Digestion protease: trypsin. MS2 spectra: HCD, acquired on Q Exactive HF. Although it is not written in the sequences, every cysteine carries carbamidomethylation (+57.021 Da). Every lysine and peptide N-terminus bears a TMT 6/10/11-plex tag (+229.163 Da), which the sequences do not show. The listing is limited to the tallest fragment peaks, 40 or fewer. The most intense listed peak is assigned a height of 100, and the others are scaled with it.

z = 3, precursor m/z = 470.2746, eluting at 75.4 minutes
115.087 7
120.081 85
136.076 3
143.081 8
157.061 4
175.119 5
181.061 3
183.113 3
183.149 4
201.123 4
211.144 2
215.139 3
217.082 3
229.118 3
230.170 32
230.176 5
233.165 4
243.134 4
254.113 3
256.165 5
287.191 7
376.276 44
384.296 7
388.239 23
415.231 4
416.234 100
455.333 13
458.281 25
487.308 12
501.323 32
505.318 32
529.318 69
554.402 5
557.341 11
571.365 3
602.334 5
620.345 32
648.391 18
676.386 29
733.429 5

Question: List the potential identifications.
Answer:
1. GEIFLDEK, 99%

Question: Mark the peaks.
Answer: y1 376.276; y2 505.318; y3 620.345; y4 733.429; b1 287.191; b2 416.234; b3 529.318; b4 676.386; y2-H2O 487.308; y3-H2O 602.334; a2 388.239; a3 501.323; a4 648.391; int. LD-CO 201.123; int. EI-CO 215.139; int. LD 229.118; int. EI 243.134; imm(F) 120.081; whole tag 230.170

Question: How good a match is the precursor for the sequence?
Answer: The deviation from the calculated m/z of 470.2745 is +0.3 ppm.